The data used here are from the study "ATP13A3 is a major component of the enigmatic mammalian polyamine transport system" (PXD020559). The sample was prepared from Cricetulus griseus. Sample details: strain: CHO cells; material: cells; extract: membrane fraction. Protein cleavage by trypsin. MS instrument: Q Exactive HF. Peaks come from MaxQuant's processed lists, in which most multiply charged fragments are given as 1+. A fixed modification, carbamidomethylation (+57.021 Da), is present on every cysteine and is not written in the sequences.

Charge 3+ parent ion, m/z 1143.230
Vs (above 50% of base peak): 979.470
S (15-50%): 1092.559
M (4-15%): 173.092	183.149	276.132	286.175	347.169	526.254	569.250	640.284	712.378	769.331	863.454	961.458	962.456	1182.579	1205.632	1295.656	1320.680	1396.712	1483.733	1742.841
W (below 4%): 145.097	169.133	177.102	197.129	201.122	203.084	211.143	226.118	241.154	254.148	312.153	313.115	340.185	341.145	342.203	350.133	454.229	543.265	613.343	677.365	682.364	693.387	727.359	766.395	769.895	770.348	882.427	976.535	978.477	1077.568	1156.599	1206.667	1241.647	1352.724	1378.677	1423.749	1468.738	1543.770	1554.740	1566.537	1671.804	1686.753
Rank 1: GFDPVSTVLHELTFQAMAYDLLPIENDTYK (0.99)
Formula: C157H235N35O49S | Calculated monoisotopic mass: 3426.6694 Da | Explained intensity: 71% | Bonds covered: 15 of 29
What each peak is: y4 = 526.254, y5 = 640.284, y6 = 769.331, y7 = 882.427, y8 = 979.470, y9 = 1092.559, y10 = 1205.632, y11 = 1320.680, y12 = 1483.733, y13 = 1554.740, b11 = 1182.579, b12 = 1295.656, b13 = 1396.712, b14 = 1543.770, b16 = 1742.841, y8-H2O = 961.458, y8-NH3 = 962.456, b13-H2O = 1378.677, a2 = 177.102, PV-CO internal = 169.133, LP-CO internal = 183.149, PV internal = 197.129, TV internal = 201.122, AM internal = 203.084, LP internal = 211.143, FQ internal = 276.132, DPV internal = 312.153, PIE internal = 340.185, DLL internal = 342.203, FQA internal = 347.169, AYD internal = 350.133, PIEN internal = 454.229